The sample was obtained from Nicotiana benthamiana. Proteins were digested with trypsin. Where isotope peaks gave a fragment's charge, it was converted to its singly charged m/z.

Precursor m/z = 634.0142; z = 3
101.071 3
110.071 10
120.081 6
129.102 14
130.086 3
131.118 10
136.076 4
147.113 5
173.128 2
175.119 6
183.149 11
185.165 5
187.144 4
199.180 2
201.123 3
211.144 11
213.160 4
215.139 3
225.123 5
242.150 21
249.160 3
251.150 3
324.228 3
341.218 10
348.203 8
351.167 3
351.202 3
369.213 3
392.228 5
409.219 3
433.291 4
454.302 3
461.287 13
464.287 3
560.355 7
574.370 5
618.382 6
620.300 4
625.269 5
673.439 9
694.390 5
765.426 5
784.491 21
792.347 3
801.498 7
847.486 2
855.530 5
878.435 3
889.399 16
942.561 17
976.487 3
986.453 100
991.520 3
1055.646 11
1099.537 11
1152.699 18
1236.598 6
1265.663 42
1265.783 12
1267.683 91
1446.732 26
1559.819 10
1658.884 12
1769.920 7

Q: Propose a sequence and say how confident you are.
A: IQVIPLHLPPGDTSQER - 99%

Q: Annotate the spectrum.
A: 986.45 = y9, 1446.73 = y13, 242.15 = b2, 889.40 = y8, 461.29 = internal-IPLH, 1658.88 = y15, 1099.54 = y10, 110.07 = Imm-H, 341.22 = b3, 1559.82 = y14, 348.20 = internal-PLH, 801.50 = b7, 1769.92 = y16-NH3, 175.12 = y1, 1236.60 = y11, 225.12 = b2-NH3, 620.30 = y5, 101.07 = Imm-Q, 324.23 = internal-IPL, 454.30 = b4, 792.35 = y7

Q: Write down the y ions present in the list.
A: y1, y5, y7, y8, y9, y10, y11, y13, y14 and y15.